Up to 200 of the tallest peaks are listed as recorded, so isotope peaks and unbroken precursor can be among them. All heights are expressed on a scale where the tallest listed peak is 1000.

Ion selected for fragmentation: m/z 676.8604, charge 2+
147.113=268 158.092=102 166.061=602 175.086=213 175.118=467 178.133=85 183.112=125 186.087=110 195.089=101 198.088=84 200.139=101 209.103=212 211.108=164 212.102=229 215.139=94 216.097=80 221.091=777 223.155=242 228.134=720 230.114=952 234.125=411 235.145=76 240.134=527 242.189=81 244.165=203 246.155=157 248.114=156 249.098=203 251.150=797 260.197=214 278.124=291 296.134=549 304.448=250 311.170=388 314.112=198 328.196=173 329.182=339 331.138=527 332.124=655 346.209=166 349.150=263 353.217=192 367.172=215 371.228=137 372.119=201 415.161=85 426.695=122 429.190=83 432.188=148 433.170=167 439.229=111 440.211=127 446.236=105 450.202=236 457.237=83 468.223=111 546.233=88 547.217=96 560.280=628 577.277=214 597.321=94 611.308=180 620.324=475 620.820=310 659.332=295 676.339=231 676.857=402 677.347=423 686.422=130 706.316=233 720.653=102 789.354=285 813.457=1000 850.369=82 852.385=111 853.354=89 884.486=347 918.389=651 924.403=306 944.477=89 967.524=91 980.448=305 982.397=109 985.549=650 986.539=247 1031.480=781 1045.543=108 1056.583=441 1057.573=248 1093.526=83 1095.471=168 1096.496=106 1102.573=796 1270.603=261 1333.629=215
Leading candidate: IHGTEEGQQILK (prob. 99%)
Modified residues: none; Elemental formula: C58H97N17O20; Explained intensity: 18%; Backbone bonds with an ion: 8 of 11; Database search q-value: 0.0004; Source protein: Nuclear mitotic apparatus protein 1 (NUMA1, Q14980); Position in protein: 43-54; Taxon: Homo sapiens; Observed mass: 1351.706 Da
Annotation: y1 (147.11); a2 (223.16); b2 (251.15); y2 (260.20); b8²⁺ (426.70); y11-H2O²⁺ (611.31); y11²⁺ (620.32); y11²⁺ 13C (620.82); parent²⁺ (676.86); y6 (686.42); b7-H2O (706.32); b8 (852.39); b9 (980.45); y9 (1045.54); b10 (1093.53); y10 (1102.57)

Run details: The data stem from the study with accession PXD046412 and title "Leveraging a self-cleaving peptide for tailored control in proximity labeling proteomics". Taxon: Homo sapiens. The sample: material: cells; extract: streptavidin pull-down of biotinylated proteins. Peptides were generated by digestion with trypsin. Tandem mass spectra were obtained on Q Exactive HF. Where isotope peaks gave a fragment's charge, it was converted to its singly charged m/z.